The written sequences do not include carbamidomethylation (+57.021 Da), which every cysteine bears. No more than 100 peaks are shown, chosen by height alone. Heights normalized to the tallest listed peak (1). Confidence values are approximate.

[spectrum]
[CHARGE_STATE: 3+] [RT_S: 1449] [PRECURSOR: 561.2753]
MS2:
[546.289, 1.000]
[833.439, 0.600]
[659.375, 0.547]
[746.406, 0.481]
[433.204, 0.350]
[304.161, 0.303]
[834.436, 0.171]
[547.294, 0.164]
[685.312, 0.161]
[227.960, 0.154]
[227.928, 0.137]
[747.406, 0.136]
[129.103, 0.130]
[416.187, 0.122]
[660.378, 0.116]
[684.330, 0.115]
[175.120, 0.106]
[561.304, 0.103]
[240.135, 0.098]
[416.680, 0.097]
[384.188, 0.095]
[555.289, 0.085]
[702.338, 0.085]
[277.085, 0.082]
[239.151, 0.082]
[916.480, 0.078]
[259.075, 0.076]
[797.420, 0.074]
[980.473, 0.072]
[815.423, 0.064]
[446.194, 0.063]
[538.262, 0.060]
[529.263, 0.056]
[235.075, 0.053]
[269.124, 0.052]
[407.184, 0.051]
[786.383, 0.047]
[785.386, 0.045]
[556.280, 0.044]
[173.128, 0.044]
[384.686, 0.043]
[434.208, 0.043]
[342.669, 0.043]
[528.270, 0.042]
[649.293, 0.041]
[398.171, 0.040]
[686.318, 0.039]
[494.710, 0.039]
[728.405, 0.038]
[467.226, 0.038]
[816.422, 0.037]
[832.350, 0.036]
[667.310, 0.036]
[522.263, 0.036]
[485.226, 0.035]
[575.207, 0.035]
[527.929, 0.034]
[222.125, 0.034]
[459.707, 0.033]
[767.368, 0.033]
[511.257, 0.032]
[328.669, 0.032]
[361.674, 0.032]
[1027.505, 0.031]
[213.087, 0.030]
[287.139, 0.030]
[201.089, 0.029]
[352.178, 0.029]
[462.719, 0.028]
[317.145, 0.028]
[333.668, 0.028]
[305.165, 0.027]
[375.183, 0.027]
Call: QKSGTAEM(+15.99)SSILEER
Match probability: 0.99
Modified residues: oxidation on M8; Error: +3.1 ppm; Intensity explained: 77%; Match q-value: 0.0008; Protein: ATP synthase subunit alpha (Atp5a1, G5BL81); Taxon: Heterocephalus glaber; Termini: one end was not made by the enzyme; Order taken from the database: Q1-E7
Peak identities: 175.120 (y1); 201.089 (internal-AE); 235.075 (internal-M(+15.99)S); 239.151 (b2-H2O); 240.135 (b2-NH3); 259.075 (internal-EM(+15.99)-H2O); 277.085 (internal-EM(+15.99)); 287.139 (y2-NH3); 304.161 (y2); 305.165 (y2+i); 317.145 (internal-SGTA); 342.669 (b7-H2O^2); 384.188 (b4-NH3); 416.187 (b8-H2O^2); 416.680 (b8-NH3^2); 433.204 (y3); 434.208 (y3+i); 459.707 (b9-H2O^2); 529.263 (y4-NH3); 546.289 (y4); 547.294 (y4+i); 555.289 (b6-H2O); 556.280 (b6-NH3); 659.375 (y5); 660.378 (y5+i); 684.330 (b7-H2O); 685.312 (b7-NH3); 686.318 (b7-NH3+i); 702.338 (b7); 746.406 (y6); 747.406 (y6+i); 815.423 (y7-H2O); 816.422 (y7-H2O+i); 832.350 (b8-NH3); 833.439 (y7); 834.436 (y7+i); 916.480 (y8-CH4SO); 980.473 (y8)

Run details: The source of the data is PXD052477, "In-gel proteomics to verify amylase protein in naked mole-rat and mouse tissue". Species listed for the study: Mus musculus and Heterocephalus glaber. Recorded for this sample: extract: in-gel tryptic digest. The sample was digested using trypsin. The mass spectrometer used was Orbitrap Exploris 480, with HCD as the fragmentation method.